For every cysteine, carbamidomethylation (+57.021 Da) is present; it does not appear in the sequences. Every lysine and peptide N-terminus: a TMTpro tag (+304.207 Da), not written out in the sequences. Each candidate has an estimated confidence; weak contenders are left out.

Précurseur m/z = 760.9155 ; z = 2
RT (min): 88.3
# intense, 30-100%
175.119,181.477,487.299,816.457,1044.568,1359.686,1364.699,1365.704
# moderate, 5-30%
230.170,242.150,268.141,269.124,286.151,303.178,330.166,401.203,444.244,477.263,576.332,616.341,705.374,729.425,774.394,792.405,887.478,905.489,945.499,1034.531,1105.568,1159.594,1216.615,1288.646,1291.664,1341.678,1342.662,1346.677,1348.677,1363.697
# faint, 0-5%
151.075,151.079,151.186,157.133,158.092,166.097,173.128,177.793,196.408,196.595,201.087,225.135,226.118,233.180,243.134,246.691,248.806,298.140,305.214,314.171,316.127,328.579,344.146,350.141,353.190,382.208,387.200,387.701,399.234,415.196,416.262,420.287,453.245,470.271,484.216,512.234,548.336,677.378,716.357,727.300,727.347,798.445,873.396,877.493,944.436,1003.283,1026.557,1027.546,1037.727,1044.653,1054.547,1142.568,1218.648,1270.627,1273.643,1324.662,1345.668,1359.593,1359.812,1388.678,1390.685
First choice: GDVESIEAIQR, probability 99%
Formula: C58[13C]7H110N16[15N]2O23
Error: -0.2 ppm
Bonds covered: 10 of 10
Source protein: Leucine-rich PPR motif-containing protein, mitochondrial (Lrpprc, Q6PB66)
Protein positions: 1152-1162
Residues whose order the peaks leave open: none
Assigned peaks: y1+ = 175.119, y2+ = 303.178, y3+ = 416.262, y4+ = 487.299, y5+ = 616.341, y6+ = 729.425, y7+ = 816.457, y8+ = 945.499, y9+ = 1044.568, y10+ = 1159.594, b2+ = 477.263, b3+ = 576.332, b4+ = 705.374, b5+ = 792.405, b6+ = 905.489, b7+ = 1034.531, b8+ = 1105.568, b9+ = 1218.648, y1-NH3+ = 158.092, y2-NH3+ = 286.151, y3-NH3+ = 399.234, y4-NH3+ = 470.271, y7-H2O+ = 798.445, y9-H2O+ = 1026.557, y9-NH3+ = 1027.546, y10-NH3+ = 1142.568, b5-H2O+ = 774.394, b6-H2O+ = 887.478, a3+ = 548.336, a4+ = 677.378, a6+ = 877.493, internal EA = 201.087, internal IQ = 242.150, internal IE = 243.134, internal IEA = 314.171, internal ESI = 330.166, internal DVE = 344.146, internal SIEA = 401.203, intact tag = 305.214

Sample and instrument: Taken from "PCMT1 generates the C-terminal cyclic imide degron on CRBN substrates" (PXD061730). Species listed for the study: Homo sapiens and Mus musculus. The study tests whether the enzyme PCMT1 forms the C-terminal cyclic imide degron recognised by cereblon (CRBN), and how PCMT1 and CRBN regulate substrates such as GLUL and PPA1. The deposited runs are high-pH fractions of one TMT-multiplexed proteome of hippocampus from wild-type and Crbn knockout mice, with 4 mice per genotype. The sample: run type: fraction series; material: hippocampus; tmt channels: wild type and Crbn knockout mice (4 each); fraction: 10. Peptides were generated by digestion with trypsin. Spectra were acquired by HCD fragmentation; the instrument was Orbitrap Eclipse.